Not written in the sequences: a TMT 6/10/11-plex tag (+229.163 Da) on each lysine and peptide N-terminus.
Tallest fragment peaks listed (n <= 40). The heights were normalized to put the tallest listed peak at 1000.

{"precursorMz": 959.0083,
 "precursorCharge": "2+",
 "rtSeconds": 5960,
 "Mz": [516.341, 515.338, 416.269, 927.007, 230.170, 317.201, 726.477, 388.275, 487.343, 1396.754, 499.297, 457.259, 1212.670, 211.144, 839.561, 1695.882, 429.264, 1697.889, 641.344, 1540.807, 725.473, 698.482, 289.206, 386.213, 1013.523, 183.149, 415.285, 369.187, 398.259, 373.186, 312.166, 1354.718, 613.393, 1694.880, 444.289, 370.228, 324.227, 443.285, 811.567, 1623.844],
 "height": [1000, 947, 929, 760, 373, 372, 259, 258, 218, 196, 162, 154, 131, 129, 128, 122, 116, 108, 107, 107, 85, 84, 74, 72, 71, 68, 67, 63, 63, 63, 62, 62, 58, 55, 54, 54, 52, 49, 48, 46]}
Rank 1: M(ox)GSPSPFQLVELGPGR
How sure: 0.90
Protein match: Protein arginine methyltransferase NDUFAF7 homolog, mitochondrial (CG17726, Q9VGR2) | Species: Drosophila melanogaster | Observed mass: 1916.002 Da
Fragment matches:
927.007: precursor-64(2+)
230.170: whole tag
1396.754: y_13
499.297: y_5
457.259: b_3-64
1212.670: y_11
641.344: y_12-18(2+)
1540.807: y_15
386.213: y_4
1013.523: b_8-64
369.187: y_4-17
312.166: y_3-17
1354.718: b_11-64
370.228: b_2-64

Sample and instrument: Source organism: Drosophila melanogaster. Conditions of this sample: run type: fraction series; strain: w1118; material: thorax (skeletal muscle), male; mixed conditions: age 1 week and 8 weeks; fraction: 4. Proteins were proteolysed with trypsin. For these measurements the instrument was Orbitrap Fusion and fragmentation was done by HCD.